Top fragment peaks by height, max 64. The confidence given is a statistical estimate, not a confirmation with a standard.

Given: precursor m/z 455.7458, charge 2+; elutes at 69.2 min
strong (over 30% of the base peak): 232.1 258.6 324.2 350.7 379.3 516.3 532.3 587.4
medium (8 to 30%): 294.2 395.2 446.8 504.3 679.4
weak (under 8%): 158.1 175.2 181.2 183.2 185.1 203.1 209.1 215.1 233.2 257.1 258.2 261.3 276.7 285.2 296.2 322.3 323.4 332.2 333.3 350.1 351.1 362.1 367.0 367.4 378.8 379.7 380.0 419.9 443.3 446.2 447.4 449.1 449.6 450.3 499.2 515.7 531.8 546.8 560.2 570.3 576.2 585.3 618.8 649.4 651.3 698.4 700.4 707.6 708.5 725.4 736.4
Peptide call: [Gln->pyro-Glu]-QVLAHFGR
Reliability: 99%
Other candidates: nothing close
Modifications: cyclisation to pyroglutamate on the N-terminus
Calculated mass: 909.4821 Da
Precursor error: -5.5 ppm
Share of listed intensity explained: 87%
Protein: Uncharacterized protein (AB1Y20_017598, A0AB34JKP4)
Residues: 200-207
Neutral mass: 909.477 Da
Order not fixed by the main ion series: Q1-V2
Peaks accounted for:
| m/z | ion |
|---|---|
| 158.1 | y1-NH3 |
| 175.2 | y1 |
| 183.2 | a2 |
| 215.1 | y2-NH3 |
| 232.1 | y2 |
| 258.6 | y4^2 |
| 294.2 | y5^2 |
| 296.2 | a3 |
| 324.2 | b3 |
| 350.7 | y6^2 |
| 379.3 | y3 |
| 395.2 | b4 |
| 446.8 | parent-H2O^2 |
| 504.3 | a5 |
| 516.3 | y4 |
| 532.3 | b5 |
| 570.3 | y5-NH3 |
| 587.4 | y5 |
| 679.4 | b6 |
| 700.4 | y6 |
| 708.5 | a7 |
| 736.4 | b7 |

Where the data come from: Organism: Prymnesium parvum. Sample details: strain: 12B1; material: lyophilized cell pellet; extract: tryptic peptides (urea/SDS lysate). Proteolysis: trypsin. The fragmentation method was CID, and the measurements were made on Orbitrap Fusion. Expect fragment mass errors of up to 0.5 m/z.